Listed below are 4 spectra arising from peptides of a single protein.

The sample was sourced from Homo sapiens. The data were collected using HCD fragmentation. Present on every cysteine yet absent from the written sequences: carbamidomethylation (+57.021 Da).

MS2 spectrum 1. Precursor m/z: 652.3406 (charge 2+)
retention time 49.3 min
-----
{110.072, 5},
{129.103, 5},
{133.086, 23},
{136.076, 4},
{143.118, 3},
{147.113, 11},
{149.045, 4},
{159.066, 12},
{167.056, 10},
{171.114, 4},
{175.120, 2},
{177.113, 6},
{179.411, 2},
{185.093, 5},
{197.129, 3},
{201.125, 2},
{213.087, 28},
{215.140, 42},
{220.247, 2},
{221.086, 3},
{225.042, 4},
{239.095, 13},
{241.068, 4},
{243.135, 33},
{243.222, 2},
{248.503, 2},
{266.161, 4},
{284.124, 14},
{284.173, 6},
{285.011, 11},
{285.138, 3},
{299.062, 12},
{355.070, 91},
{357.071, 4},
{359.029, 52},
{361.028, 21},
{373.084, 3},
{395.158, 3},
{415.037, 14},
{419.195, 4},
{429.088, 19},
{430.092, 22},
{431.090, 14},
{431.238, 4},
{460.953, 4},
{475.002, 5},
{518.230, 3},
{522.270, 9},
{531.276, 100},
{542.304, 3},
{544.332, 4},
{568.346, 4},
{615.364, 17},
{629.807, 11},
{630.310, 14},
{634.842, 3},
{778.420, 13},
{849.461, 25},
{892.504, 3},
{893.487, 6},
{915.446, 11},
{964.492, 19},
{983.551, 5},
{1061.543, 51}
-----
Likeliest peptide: LEPDAYALFHK 99%
Annotated peaks: 147.113 y1, 284.173 y2, 431.238 y3, 544.332 y4, 615.364 y5, 778.420 y6, 849.461 y7, 964.492 y8, 1061.543 y9, 531.276 y9++, 243.135 b2, 129.103 y1-H2O, 266.161 y2-H2O, 522.270 y9-H2O++, 215.140 a2, 185.093 int. PD-CO, 213.087 int. PD, 284.124 int. PDA, 518.230 int. PDAYA, 110.072 immonium H, 136.076 immonium Y

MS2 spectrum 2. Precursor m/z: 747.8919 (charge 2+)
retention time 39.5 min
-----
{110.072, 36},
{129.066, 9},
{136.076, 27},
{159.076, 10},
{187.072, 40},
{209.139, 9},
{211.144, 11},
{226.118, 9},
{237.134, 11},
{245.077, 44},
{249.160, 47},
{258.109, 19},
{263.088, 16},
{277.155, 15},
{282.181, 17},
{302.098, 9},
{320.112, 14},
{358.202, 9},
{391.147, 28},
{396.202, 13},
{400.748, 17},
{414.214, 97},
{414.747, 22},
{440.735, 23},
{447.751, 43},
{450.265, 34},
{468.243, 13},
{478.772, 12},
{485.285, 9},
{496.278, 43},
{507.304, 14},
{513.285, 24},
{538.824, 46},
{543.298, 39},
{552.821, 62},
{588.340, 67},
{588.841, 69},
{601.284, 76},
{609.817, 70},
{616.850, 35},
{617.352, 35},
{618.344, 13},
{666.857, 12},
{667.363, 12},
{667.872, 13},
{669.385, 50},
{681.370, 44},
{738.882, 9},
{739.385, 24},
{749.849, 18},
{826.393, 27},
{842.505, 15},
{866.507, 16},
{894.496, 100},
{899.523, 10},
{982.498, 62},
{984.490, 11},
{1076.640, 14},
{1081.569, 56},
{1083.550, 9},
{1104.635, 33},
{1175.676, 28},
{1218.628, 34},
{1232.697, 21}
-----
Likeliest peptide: YLHVRPQPLAGED 99%
Annotated peaks: 263.088 y2, 320.112 y3, 391.147 y4, 601.284 y6, 826.393 y8, 982.498 y9, 1081.569 y10, 1218.628 y11, 609.817 y11++, 277.155 b2, 414.214 b3, 513.285 b4, 669.385 b5, 894.496 b7, 447.751 b7++, 496.278 b8++, 1104.635 b9, 552.821 b9++, 1175.676 b10, 588.340 b10++, 1232.697 b11, 616.850 b11++, 681.370 b12++, 245.077 y2-H2O, 302.098 y3-H2O, 396.202 b3-H2O, 249.160 a2, 485.285 a4, 866.507 a7, 1076.640 a9, 738.882 precursor-H2O++, 129.066 int. AG, 159.076 int. GE-CO, 187.072 int. GE, 209.139 int. HV-CO, 211.144 int. PL, 226.118 int. PQ, 237.134 int. HV, 258.109 int. AGE, 282.181 int. PLA, 468.243 int. PLAGE, 110.072 immonium H, 136.076 immonium Y, 588.841 b10++ M+1, 617.352 b11++ M+1

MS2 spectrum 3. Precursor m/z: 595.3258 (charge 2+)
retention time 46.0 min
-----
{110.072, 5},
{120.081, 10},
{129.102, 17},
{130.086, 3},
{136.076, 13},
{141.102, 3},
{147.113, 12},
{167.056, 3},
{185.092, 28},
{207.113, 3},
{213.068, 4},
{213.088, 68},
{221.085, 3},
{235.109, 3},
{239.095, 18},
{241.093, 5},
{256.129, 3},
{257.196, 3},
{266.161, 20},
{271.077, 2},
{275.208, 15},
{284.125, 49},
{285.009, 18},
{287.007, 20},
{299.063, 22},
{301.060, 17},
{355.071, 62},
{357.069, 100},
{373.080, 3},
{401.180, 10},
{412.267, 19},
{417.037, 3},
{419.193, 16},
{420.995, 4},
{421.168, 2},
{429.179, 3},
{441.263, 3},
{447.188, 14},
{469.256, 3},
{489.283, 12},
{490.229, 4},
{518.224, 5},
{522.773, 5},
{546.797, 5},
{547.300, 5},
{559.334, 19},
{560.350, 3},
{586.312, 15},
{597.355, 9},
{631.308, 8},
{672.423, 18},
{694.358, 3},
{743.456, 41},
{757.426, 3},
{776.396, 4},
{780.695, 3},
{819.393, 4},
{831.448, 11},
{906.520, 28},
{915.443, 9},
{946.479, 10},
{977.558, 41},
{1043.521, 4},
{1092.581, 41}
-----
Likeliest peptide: PDAYALFHKK 99%
Annotated peaks: 147.113 y1, 275.208 y2, 412.267 y3, 559.334 y4, 672.423 y5, 743.456 y6, 906.520 y7, 977.558 y8, 489.283 y8++, 1092.581 y9, 546.797 y9++, 213.088 b2, 284.125 b3, 447.188 b4, 518.224 b5, 631.308 b6, 915.443 b8, 129.102 y1-H2O, 130.086 y1-NH3, 257.196 y2-H2O, 429.179 b4-H2O, 185.092 a2, 256.129 a3, 419.193 a4, 490.229 a5, 586.312 precursor-H2O++, 207.113 int. AY-CO, 235.109 int. AY, 266.161 int. HK, 469.256 int. ALFH, 110.072 immonium H, 120.081 immonium F, 136.076 immonium Y, 547.300 y9++ M+1

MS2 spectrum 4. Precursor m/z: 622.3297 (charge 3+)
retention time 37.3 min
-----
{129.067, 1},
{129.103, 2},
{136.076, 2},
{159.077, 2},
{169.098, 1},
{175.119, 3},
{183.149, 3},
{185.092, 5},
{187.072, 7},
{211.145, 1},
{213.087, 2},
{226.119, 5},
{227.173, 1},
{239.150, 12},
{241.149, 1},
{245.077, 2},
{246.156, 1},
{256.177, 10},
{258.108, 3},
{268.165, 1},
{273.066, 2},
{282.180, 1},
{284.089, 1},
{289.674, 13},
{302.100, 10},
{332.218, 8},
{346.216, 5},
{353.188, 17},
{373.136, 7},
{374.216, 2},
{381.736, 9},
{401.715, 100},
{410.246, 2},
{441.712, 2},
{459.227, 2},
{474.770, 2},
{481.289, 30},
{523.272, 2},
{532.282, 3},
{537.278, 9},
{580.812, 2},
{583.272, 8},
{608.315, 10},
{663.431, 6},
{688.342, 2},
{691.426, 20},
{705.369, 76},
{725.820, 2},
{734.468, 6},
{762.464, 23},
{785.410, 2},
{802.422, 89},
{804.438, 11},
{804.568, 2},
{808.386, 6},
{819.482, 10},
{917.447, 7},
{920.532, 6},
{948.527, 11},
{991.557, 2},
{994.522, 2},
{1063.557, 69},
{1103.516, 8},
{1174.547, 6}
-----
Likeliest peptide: VRPQPLAGEDPPAYQAR 99%
Annotated peaks: 175.119 y1, 246.156 y2, 374.216 y3, 537.278 y4, 608.315 y5, 705.369 y6, 353.188 y6++, 802.422 y7, 401.715 y7++, 917.447 y8, 459.227 y8++, 1103.516 y10, 1174.547 y11, 256.177 b2, 481.289 b4, 241.149 b4++, 289.674 b5++, 691.426 b6, 346.216 b6++, 762.464 b7, 381.736 b7++, 819.482 b8, 410.246 b8++, 948.527 b9, 474.770 b9++, 1063.557 b10, 532.282 b10++, 580.812 b11++, 688.342 y6-NH3, 239.150 b2-NH3, 523.272 b10-H2O++, 663.431 a6, 734.468 a7, 920.532 a9, 129.067 int. AG, 159.077 int. GE-CO, 169.098 int. PA, 183.149 int. PL-CO, 185.092 int. DP-CO, 187.072 int. GE, 211.145 int. PL, 213.087 int. DP, 226.119 int. PQ, 245.077 int. ED, 258.108 int. AGE, 282.180 int. PLA, 284.089 int. GED-H2O, 302.100 int. GED, 373.136 int. AGED, 583.272 int. PLAGED, 136.076 immonium Y

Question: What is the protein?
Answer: E3 ubiquitin-protein ligase RNF31 (RNF31, Q96EP0).

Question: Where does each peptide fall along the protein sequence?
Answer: LEPDAYALFHK (773-783), PDAYALFHKK (775-784), YLHVRPQPLAGED (1033-1045), VRPQPLAGEDPPAYQAR (1036-1052).

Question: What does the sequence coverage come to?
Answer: They cover 32 of 1072 residues (3%).